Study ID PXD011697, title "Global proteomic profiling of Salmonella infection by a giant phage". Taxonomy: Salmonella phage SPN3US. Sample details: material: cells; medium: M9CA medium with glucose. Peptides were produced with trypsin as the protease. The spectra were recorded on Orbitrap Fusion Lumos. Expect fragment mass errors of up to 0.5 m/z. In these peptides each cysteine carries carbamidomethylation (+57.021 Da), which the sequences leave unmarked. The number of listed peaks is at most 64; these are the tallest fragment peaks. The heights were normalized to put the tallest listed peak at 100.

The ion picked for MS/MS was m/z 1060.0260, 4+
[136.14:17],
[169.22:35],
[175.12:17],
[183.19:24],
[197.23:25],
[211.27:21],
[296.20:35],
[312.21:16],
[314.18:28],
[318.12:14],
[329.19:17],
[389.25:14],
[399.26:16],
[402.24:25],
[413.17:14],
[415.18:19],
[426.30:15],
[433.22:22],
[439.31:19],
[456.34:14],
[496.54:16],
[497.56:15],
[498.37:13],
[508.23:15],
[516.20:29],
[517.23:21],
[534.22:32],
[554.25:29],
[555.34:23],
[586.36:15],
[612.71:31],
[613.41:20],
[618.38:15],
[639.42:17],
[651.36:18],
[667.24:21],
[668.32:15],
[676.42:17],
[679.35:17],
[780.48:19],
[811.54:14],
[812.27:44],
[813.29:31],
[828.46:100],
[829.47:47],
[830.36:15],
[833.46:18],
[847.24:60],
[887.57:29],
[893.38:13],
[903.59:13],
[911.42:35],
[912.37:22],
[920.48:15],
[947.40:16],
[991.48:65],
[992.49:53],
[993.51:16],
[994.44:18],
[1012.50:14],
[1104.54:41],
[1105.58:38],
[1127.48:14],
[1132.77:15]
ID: [Carbamyl]-MGSDTYDVTDPVIPILDDILTEAADTTNIIYPLTDVQR, less likely, 30%; alternatively other, more likely than not, 70%
Precursor neutral mass: 4236.075 Da
Interpreted peaks:
imm. Y 136.14
y1 175.12
y3 402.24
y4 517.23
y5 618.38
y7 828.46
y7 iso1 829.47
y8 991.48
y9 1104.54